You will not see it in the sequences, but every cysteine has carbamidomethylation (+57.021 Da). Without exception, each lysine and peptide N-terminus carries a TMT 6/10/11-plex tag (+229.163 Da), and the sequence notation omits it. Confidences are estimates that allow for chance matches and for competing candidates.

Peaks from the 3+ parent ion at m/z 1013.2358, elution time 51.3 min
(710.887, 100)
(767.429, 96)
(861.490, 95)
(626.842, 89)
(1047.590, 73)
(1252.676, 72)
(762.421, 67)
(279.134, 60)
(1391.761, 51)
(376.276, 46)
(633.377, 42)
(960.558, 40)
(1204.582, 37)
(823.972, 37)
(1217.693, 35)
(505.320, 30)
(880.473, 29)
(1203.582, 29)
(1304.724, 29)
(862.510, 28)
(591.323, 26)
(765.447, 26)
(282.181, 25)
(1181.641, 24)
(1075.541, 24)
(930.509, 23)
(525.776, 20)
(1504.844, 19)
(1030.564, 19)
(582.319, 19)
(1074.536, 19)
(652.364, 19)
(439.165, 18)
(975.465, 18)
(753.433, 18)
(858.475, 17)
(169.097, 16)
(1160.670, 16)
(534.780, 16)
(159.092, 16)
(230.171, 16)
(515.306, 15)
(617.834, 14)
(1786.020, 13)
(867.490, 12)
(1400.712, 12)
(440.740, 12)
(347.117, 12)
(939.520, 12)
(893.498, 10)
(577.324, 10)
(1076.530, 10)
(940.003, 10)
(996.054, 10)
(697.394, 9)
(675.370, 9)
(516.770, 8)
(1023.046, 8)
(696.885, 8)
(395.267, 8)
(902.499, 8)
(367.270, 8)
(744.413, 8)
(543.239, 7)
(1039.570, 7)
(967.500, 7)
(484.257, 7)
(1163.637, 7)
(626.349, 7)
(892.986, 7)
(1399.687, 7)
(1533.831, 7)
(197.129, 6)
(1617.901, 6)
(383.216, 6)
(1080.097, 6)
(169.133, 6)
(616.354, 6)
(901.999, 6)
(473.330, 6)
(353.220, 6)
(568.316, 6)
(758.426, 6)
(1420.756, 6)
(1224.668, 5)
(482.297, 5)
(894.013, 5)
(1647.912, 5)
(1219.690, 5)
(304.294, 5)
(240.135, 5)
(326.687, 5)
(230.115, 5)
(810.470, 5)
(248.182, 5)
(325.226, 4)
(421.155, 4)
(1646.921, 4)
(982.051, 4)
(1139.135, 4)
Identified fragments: 376.276 [y1], 505.320 [y2], 633.377 [y3], 762.421 [y4], 861.490 [y5], 960.558 [y6], 1047.590 [y7], 1160.670 [y8], 1217.693 [y9], 1304.724 [y10], 1391.761 [y11], 1504.844 [y12], 1786.020 [y15], 515.306 [b3], 652.364 [b4], 326.687 [b4^2], 765.447 [b5], 880.473 [b6], 440.740 [b6^2], 967.500 [b7], 484.257 [b7^2], 534.780 [b8^2], 1181.641 [b9], 591.323 [b9^2], 1252.676 [b10], 626.842 [b10^2], 675.370 [b11^2], 1420.756 [b12], 710.887 [b12^2], 767.429 [b13^2], 1646.921 [b14], 823.972 [b14^2], 867.490 [b15^2], 939.520 [b17^2], 996.054 [b18^2], 1039.570 [b19^2], 616.354 [y3-NH3], 744.413 [y4-H2O], 1030.564 [y7-NH3], 525.776 [b8-H2O^2], 1163.637 [b9-H2O], 582.319 [b9-H2O^2], 617.834 [b10-H2O^2], 758.426 [b13-H2O^2], 858.475 [b15-H2O^2], 901.999 [b16-H2O^2], 902.499 [b16-NH3^2], 930.509 [b17-H2O^2], 1080.097 [b20-H2O^2], 169.097 [int. AP], 240.135 [int. APA], 282.181 [int. IAP], 353.220 [int. IAPA], 395.267 [int. PALI], 482.297 [int. PALIS], 230.171 [intact tag], 1647.912 [b14 iso1]
Match: AVDHIN(deam)STIAPALISSGLSVVEQEK, firm
Chemical formula: C128[13C]8H227N31[15N]2O44
Precursor mass error: +3.5 ppm
Intensity explained: 74%
Bond coverage: 22 of 24
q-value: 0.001
Species: Rattus norvegicus
Precursor neutral mass: 3036.686 Da

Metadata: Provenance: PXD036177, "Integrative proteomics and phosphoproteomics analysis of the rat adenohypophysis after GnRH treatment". The material is from Rattus norvegicus. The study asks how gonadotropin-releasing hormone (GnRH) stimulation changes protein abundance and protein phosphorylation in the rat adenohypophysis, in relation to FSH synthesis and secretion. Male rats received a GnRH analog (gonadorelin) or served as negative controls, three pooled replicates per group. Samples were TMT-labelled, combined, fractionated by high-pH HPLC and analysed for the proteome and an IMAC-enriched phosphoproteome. Recorded for this sample: material: adenohypophysis; multiplexed conditions: negative control and GnRH (gonadorelin) treated. The protein sample was treated with trypsin for digestion. Note that the data were acquired on Q Exactive HF with HCD fragmentation.